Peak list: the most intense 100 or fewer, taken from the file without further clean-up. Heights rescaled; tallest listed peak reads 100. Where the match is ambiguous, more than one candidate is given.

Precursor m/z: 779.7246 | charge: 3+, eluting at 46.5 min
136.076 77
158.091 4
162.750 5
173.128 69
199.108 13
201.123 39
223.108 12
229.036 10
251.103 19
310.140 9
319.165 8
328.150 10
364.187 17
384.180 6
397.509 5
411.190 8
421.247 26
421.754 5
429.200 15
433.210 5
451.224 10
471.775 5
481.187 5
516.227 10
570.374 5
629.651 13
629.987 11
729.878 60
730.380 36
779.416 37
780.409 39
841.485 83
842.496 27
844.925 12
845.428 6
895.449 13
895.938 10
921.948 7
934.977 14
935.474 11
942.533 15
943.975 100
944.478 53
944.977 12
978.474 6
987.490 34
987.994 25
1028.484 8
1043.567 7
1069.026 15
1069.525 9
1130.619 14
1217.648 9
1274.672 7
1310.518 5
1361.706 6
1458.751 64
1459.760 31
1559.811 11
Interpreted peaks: y5 (570.374) | y8 (841.485) | y8++ (421.247) | y9 (942.533) | y9++ (471.775) | y10 (1043.567) | y11 (1130.619) | y12 (1217.648) | y13 (1274.672) | y14 (1361.706) | y15 (1458.751) | y15++ (729.878) | y16 (1559.811) | y17++ (844.925) | y18++ (895.449) | y19++ (943.975) | y20++ (987.490) | y21++ (1069.026) | b2 (201.123) | b3 (364.187) | b4 (451.224) | y19-H2O++ (934.977) | y20-H2O++ (978.474) | b4-H2O (433.210) | a2 (173.128) | internal-PT (199.108) | internal-YS-CO (223.108) | internal-YS (251.103) | internal-PTE-H2O (310.140) | internal-PTE (328.150) | internal-PTET (429.200) | immonium Y (136.076) | y15++ iso1 (730.380) | y8 iso1 (842.496) | y17++ iso1 (845.428) | y19-H2O++ iso1 (935.474) | y19++ iso1 (944.478) | y19++ iso2 (944.977) | y20++ iso1 (987.994) | y21++ iso1 (1069.525) | y15 iso1 (1459.760)
Best candidate: SLYSPTETPSGSSTTPSSGRPLK
Reliability: 99%
Theoretical neutral mass: 2336.1496 Da
Error: +1.0 ppm
Intensity explained: 84%
From protein: Protein bassoon (BSN, Q9UPA5)
Position in protein: 1160-1182

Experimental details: Species of origin: Homo sapiens. Protease: trypsin. For these measurements the instrument was Orbitrap Eclipse and fragmentation was done by HCD.